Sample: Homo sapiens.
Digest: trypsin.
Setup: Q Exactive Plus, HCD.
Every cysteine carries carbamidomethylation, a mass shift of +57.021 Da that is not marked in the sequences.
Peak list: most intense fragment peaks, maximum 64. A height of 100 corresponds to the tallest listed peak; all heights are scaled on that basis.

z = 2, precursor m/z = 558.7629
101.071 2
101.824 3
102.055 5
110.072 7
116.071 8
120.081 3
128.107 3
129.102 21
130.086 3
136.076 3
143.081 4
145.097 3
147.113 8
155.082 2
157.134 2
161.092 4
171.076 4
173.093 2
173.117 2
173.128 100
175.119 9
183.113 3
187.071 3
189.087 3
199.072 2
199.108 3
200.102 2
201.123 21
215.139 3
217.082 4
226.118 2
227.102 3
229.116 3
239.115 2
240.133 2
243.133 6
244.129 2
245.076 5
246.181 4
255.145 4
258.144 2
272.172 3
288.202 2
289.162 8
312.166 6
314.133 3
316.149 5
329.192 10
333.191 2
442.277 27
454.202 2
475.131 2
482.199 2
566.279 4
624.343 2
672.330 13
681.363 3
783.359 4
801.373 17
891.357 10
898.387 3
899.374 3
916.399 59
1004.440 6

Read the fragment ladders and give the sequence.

Precursor m/z 558.7629, charge 2+, neutral mass 1115.511 Da.

y ladder, starting at 19.018 for water plus a proton, read from the C-terminus:
y1 175.119: +156.101 = R
y2 272.172: +97.053 = P
y3 329.192: +57.020 = G
y4 442.277: +113.085 = L/I
y6 672.330: +230.053 = perhaps D + D
y7 801.373: +129.043 = E
y8 916.399: +115.026 = D
Delta (MH+ - last y): 200.12 = tentatively L/I + S, or T + V, order unknown

b series, read from the N-terminus, starting from a proton (1.007):
b2 201.123: +200.116 = tentatively L/I + S, or T + V, order unknown
b3 316.149: +115.026 = D

These singly charged ions give only part of the sequence: (200.116 Da)DE(230.053 Da)LGPR. Each L may be isoleucine.

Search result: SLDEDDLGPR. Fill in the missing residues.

The gap of 200.116 is SL, calculated 200.116.
The gap of 230.053 is DD, calculated 230.054.
Total: 1115.509 Da calculated, 1115.511 Da from the precursor.

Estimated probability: 0.99
Peak identities: 102.055 immonium E; 155.082 internal-GP; 173.128 a2; 175.119 y1; 183.113 b2-H2O; 201.123 b2; 217.082 internal-DE-CO; 229.116 internal-LD; 245.076 internal-DE; 255.145 y2-NH3; 272.172 y2; 312.166 y3-NH3; 316.149 b3; 329.192 y3; 442.277 y4; 475.131 internal-DEDD; 672.330 y6; 783.359 y7-H2O; 801.373 y7; 898.387 y8-H2O; 899.374 y8-NH3; 916.399 y8